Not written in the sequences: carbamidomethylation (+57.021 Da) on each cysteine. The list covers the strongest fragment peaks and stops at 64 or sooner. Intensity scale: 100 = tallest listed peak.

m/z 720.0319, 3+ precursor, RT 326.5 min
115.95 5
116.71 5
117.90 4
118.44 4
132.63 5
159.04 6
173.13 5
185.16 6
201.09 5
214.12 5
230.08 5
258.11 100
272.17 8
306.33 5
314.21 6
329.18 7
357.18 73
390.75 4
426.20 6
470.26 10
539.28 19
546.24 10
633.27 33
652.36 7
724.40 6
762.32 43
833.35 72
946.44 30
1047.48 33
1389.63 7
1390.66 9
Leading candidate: [Carbamyl]-DVVLSIVNDLTIAESNCPR (99%)
Formula: C90H152N26O33S
Calculated mass: 2157.0736 Da
Precursor mass error: +0.1 ppm
Explained intensity: 88%
Cleavages seen: 12 of 18
Organism: Homo sapiens
Peak annotations: {"159.04": "b1", "201.09": "internal AE", "214.12": "internal VN", "230.08": "internal ND", "258.11": "b2", "272.17": "y2", "314.21": "internal LSI", "329.18": "a3", "357.18": "b3", "470.26": "b4", "539.28": "b5-H2O", "546.24": "y4", "633.27": "y5", "652.36": "b6-H2O", "762.32": "y6", "833.35": "y7", "946.44": "y8", "1047.48": "y9", "1389.63": "y12"}

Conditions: Material from Homo sapiens was analysed. Experimental condition: fraction: 02. Enzyme used for proteolysis: trypsin. Dissociation method: HCD.